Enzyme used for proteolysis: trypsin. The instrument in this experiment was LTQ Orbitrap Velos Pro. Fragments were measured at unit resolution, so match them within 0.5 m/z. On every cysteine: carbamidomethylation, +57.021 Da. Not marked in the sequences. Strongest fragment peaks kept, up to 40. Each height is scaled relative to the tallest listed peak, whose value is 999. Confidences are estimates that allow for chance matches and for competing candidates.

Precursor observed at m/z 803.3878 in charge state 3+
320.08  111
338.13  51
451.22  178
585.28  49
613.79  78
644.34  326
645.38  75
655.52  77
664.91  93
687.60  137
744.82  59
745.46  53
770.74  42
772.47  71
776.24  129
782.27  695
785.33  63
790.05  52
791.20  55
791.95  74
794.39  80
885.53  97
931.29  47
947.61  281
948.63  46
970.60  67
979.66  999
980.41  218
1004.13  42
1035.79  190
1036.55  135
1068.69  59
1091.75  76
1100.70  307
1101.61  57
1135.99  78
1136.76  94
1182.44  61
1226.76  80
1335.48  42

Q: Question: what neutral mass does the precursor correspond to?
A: Subtract 1.00728 from the m/z and multiply the result by 3: 2407.142 Da.

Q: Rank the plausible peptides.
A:
- HAEIPAWDDM[Oxidation]PEDLKPVLCR | 99%

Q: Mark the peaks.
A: 644.34 y5, 772.47 y6, 885.53 y7, 1226.76 y10, 613.79 y10^2+, 687.60 y11^2+, 744.82 y12^2+, 979.66 y16^2+, 1035.79 y17^2+, 1100.70 y18^2+, 1135.99 y19^2+, 338.13 b3, 451.22 b4, 1182.44 b10, 970.60 y16-H2O^2+, 320.08 b3-H2O, 645.38 y5 iso1

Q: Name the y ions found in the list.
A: y5, y6, y7, y10, y11, y12, y16, y17, y18 and y19.

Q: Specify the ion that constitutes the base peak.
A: The annotation at m/z 979.66 is y16^2+, which stands for the last 16 residues (PAWDDMPEDLKPVLCR), charge 2+.